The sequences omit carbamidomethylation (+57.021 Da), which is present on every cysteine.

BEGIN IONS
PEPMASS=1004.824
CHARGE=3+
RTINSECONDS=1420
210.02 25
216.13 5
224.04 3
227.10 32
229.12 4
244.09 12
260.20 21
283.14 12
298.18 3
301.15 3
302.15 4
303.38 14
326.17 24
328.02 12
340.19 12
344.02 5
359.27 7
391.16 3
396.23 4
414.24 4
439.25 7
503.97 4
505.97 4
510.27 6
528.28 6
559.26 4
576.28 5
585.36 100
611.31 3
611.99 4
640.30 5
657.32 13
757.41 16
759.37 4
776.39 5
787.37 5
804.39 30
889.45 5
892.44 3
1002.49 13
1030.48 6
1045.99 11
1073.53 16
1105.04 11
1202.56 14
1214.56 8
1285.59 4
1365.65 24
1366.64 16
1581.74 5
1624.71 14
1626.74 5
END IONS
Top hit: LDGKNEFPEISTTSKYEANMGDPEVLK (secure)
Modified residues: none; Theoretical neutral mass: 3011.4434 Da; Intensity explained: 71%; Backbone bonds with an ion: 14 of 26; Precursor neutral mass: 3011.450 Da; Stretches of unproven order: L1-D2, G3-K4, P8-E9, I10-K15, N19-M20, G21-D22, P23-E24, L26-K27
Annotated peaks: 260.20 y2, 359.27 y3, 585.36 y5, 757.41 y7, 1002.49 y9, 1073.53 y10, 1202.56 y11, 1365.65 y12, 1105.04 y20^2+, 229.12 b2, 414.24 b4, 528.28 b5, 657.32 b6, 804.39 b7, 1030.48 b9, 1214.56 b22^2+, 396.23 b4-18, 510.27 b5-18, 640.30 b6-17, 787.37 b7-17, 776.39 a7, 216.13 SK internal, 227.10 PE internal, 244.09 NE internal, 301.15 DGK internal, 326.17 PEV internal, 340.19 PEI internal, 391.16 NEF internal, 439.25 PEVL internal

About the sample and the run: Proteins were subjected to digestion with trypsin. Peptides were fragmented with HCD and the spectra were recorded on Q Exactive HF.